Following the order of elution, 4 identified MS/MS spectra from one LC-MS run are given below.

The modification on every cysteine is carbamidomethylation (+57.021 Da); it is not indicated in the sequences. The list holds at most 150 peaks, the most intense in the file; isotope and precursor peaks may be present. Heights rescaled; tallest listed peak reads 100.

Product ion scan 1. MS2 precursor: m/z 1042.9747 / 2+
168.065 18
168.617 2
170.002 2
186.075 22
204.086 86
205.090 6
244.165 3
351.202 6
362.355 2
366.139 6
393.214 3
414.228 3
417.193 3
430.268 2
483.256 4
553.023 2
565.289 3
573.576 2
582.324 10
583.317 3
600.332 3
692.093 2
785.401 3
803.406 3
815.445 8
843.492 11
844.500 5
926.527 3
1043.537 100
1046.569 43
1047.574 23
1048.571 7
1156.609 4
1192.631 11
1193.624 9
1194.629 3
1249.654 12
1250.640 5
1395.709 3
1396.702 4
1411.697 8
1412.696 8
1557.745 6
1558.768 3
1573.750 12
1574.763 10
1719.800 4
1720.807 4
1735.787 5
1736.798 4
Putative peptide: TVN[+1241.4545]VSVPK 0.90
Modifications: an N-glycan of composition HexNAc3Hex3Fuc1 on N3; Molecular formula: C85H145N13O46; Residues whose order the peaks leave open: T1-V4, S5-V6, P7-K8
Identified fragments: 244.17 y2; 430.27 y4; 414.23 b4; 600.33 b6; 483.26 b5-H2O; 582.32 b6-H2O; 583.32 b6-NH3; 168.07 HexNAc-2H2O oxonium; 186.08 HexNAc-H2O oxonium; 204.09 HexNAc oxonium; 366.14 HexHexNAc oxonium; 843.49 Y0; 1046.57 Y1; 1192.63 Y1+Fuc; 1249.65 Y2; 1395.71 Y2+Fuc; 1411.70 Y3; 1573.75 Y4; 1735.79 Y5; 205.09 HexNAc oxonium iso1; 844.50 Y0 iso1; 1047.57 Y1 iso1; 1048.57 Y1 iso2; 1193.62 Y1+Fuc iso1; 1194.63 Y1+Fuc iso2; 1396.70 Y2+Fuc iso1; 1412.70 Y3 iso1; 1574.76 Y4 iso1; 1736.80 Y5 iso1

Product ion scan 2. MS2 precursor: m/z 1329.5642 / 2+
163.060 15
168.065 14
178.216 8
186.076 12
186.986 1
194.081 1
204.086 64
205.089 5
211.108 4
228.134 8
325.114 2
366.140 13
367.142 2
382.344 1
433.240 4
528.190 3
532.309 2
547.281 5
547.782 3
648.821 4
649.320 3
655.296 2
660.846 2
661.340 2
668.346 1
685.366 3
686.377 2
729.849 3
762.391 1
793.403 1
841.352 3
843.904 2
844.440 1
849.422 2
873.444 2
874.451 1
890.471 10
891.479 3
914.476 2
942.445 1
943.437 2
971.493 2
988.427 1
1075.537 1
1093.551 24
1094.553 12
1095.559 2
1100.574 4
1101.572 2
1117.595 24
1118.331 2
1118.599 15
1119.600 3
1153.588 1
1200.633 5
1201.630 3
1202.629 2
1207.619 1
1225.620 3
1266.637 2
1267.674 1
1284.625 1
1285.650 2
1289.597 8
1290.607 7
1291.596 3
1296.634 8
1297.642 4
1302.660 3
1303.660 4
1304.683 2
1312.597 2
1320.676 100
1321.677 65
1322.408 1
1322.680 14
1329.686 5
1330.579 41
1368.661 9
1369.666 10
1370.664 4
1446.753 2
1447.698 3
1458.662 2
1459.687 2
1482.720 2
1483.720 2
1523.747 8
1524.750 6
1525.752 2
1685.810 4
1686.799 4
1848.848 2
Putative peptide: VQPFN[+1540.5285]VTQGK 0.90
Modifications: an N-glycan of composition HexNAc2Hex7 on N5; Molecular formula: C108H176N16O60; Residues whose order the peaks leave open: V1-Q2, P3-N5, T7-Q8
Identified fragments: 433.24 y4; 532.31 y5; 890.47 y8; 228.13 b2; 685.37 b6; 914.48 b8; 971.49 b9; 873.44 y8-NH3; 211.11 b2-NH3; 168.07 HexNAc-2H2O oxonium; 186.08 HexNAc-H2O oxonium; 204.09 HexNAc oxonium; 366.14 HexHexNAc oxonium; 528.19 Hex2HexNAc oxonium; 660.85 Y1 2+; 1117.60 Y0; 1320.68 Y1; 1523.75 Y2; 1685.81 Y3; 205.09 HexNAc oxonium iso1; 367.14 HexHexNAc oxonium iso1; 874.45 y8-NH3 iso1; 891.48 y8 iso1; 1118.60 Y0 iso1; 1119.60 Y0 iso2; 1321.68 Y1 iso1; 1322.68 Y1 iso2; 1524.75 Y2 iso1; 1525.75 Y2 iso2

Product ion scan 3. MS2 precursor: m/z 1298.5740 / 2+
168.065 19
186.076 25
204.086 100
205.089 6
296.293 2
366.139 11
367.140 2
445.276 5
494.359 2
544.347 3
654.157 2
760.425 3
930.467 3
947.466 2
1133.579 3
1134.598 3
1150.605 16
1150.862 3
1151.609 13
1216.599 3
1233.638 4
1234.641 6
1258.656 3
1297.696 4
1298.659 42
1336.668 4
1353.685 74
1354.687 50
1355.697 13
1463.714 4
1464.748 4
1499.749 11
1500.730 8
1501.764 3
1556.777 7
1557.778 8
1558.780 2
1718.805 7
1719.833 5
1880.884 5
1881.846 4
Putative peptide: YN[+1444.5339]LSEVLQGK picked at isotope +1 0.90
Modifications: an N-glycan of composition HexNAc4Hex3Fuc1 on N2; Molecular formula: C107H175N17O56; Residues whose order the peaks leave open: Y1-L3, S4-E5, L7-Q8, G9-K10
Identified fragments: 445.28 y4; 544.35 y5; 760.43 y7; 947.47 b8; 930.47 b8-NH3; 168.07 HexNAc-2H2O oxonium; 186.08 HexNAc-H2O oxonium; 204.09 HexNAc oxonium; 366.14 HexHexNAc oxonium; 1150.61 Y0; 1353.69 Y1; 1499.75 Y1+Fuc; 1556.78 Y2; 1718.81 Y3; 1880.88 Y4; 205.09 HexNAc oxonium iso1; 367.14 HexHexNAc oxonium iso1; 1151.61 Y0 iso1; 1354.69 Y1 iso1; 1355.70 Y1 iso2; 1557.78 Y2 iso1; 1558.78 Y2 iso2

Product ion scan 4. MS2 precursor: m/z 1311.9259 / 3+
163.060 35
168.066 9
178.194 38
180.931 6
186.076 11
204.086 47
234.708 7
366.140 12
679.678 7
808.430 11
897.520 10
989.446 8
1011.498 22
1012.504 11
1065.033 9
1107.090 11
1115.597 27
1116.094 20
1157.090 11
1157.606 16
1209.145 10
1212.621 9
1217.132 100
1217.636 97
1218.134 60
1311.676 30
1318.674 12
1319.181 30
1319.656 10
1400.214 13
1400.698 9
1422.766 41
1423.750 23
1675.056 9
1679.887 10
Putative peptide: LN[+1702.5813]VSHTGVPLGEEYILVFSR picked at isotope +1 0.90
Modifications: an N-glycan of composition HexNAc2Hex8 on N2; Molecular formula: C166H266N28O80; Residues whose order the peaks leave open: L1-H5, T6-V8, P9-L10, G11-E13, Y14-R20
Identified fragments: 897.52 y7; 1212.62 y10; 1422.77 y12; 1679.89 y15; 808.43 b8; 168.07 HexNAc-2H2O oxonium; 186.08 HexNAc-H2O oxonium; 204.09 HexNAc oxonium; 366.14 HexHexNAc oxonium; 1115.60 Y0 2+; 1217.13 Y1 2+; 1318.67 Y2 2+; 1116.09 Y0 2+ iso1; 1217.64 Y1 2+ iso1; 1218.13 Y1 2+ iso2; 1319.18 Y2 2+ iso1

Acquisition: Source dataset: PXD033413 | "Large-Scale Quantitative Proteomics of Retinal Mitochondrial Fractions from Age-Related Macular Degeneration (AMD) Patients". Origin (species): Homo sapiens. Experimental condition: material: retinal pigment epithelium, organelle-enriched fraction; clinical group: early AMD (Minnesota Grading System stage 2). Cleavage enzyme: trypsin. Mass spectrometer used: Orbitrap Fusion Lumos.